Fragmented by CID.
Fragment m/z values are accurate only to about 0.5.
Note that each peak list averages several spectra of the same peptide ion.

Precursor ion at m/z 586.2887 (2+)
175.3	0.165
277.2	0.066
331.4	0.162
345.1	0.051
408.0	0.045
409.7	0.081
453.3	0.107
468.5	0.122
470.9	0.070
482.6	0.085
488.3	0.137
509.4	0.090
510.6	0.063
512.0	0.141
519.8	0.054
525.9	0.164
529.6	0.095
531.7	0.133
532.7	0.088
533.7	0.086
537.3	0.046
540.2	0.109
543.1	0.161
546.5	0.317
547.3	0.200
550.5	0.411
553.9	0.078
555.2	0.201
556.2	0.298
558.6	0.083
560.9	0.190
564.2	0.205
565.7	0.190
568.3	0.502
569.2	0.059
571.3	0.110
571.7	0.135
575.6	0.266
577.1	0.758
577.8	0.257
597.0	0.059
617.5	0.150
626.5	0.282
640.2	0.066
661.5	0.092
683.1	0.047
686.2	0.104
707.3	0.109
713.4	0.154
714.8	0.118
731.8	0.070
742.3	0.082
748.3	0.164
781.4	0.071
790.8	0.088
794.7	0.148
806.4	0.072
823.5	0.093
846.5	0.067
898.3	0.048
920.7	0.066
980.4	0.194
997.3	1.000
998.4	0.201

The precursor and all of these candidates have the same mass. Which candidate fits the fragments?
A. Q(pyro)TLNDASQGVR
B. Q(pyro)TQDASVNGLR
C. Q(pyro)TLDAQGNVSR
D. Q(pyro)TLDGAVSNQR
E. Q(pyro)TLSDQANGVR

A

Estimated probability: 0.98
Annotated peaks: 175.3 = y1, 331.4 = y3, 537.3 = b5-H2O, 546.5 = y5, 555.2 = b5, 577.1 = precursor-H2O^2, 617.5 = y6, 626.5 = b6, 713.4 = b7, 823.5 = b8-H2O, 846.5 = y8